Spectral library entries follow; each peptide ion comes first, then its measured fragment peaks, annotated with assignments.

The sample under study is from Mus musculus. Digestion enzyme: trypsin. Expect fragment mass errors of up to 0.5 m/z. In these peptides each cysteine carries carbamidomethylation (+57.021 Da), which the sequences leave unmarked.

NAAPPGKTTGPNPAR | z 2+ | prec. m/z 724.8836
[129.2, 29]
[130.1, 6]
[158.0, 7]
[169.0, 6] "b2-NH3"
[175.1, 7] "y1"
[186.1, 24] "b2"
[240.1, 9] "b3-NH3"
[257.2, 14] "b3"
[283.2, 6]
[380.3, 6]
[548.4, 23] "y11++"
[549.1, 7]
[553.4, 7]
[555.5, 7]
[557.3, 7]
[559.1, 7]
[587.8, 10] "y12-H2O++"
[597.2, 100] "y12++"
[598.3, 8]
[611.2, 8] "y6"
[614.6, 6]
[629.3, 6]
[630.4, 6]
[656.6, 8]
[661.4, 7]
[693.2, 9]
[694.2, 7]
[707.3, 8]
[712.4, 9] "y7"
[716.0, 6] "precursor-H2O++"
[717.1, 6]
[813.4, 9] "y8"
[814.6, 7]
[998.6, 7] "y10"
[999.6, 6] "y10 iso1"
[1095.6, 22] "y11"
[1096.7, 10] "y11 iso1"
[1192.7, 22] "y12"
[1193.7, 15] "y12 iso1"
[1194.7, 8]
Match confidence: 99%